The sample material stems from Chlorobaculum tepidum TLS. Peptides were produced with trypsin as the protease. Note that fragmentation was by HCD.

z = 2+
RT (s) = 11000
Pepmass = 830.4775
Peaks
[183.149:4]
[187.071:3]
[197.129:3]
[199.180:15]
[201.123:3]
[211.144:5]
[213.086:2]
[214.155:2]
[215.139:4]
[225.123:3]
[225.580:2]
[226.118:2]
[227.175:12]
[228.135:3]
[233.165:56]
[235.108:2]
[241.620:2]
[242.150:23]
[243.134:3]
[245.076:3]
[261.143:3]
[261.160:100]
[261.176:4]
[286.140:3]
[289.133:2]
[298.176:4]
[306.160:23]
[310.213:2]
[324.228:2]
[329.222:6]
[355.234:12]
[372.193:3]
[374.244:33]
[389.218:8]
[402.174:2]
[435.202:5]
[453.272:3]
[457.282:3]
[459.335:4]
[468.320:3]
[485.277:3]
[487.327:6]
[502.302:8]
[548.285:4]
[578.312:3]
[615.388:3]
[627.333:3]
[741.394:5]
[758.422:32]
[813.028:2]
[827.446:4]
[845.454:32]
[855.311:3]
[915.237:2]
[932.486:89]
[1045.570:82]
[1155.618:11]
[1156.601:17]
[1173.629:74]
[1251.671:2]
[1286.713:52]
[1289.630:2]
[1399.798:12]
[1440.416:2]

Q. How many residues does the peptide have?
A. Length: 14 residues.

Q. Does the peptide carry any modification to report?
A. No modification to report.

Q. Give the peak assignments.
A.
- y2, 306.16
- y3, 435.20
- y4, 548.29
- y6, 758.42
- y7, 845.45
- y8, 932.49
- y9, 1045.57
- y10, 1173.63
- y11, 1286.71
- y12, 1399.80
- b2, 261.16
- b3, 374.24
- b4, 487.33
- b5, 615.39
- y2-NH3, 289.13
- y6-NH3, 741.39
- y7-H2O, 827.45
- y10-H2O, 1155.62
- y10-NH3, 1156.60
- y10-H2O^2+, 578.31
- a2, 233.17
- a4, 459.34
- int. PL-CO, 183.15
- int. LI-CO, 199.18
- int. LS, 201.12
- int. PL, 211.14
- int. IQ-CO, 214.16
- int. LE-CO, 215.14
- int. LE-H2O, 225.12
- int. LI, 227.18
- int. IQ, 242.15
- int. LE, 243.13
- int. SPL, 298.18
- int. PLL, 324.23
- int. IIQ, 355.23
- int. PLLE, 453.27
- int. LIIQ, 468.32

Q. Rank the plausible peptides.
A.
  FLIIQLSSPLLEMR (high, 99%)

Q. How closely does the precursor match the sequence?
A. -1.5 ppm, based on a calculated m/z of 830.4788.

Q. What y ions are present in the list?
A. y2, y3, y4, y6, y7, y8, y9, y10, y11 and y12.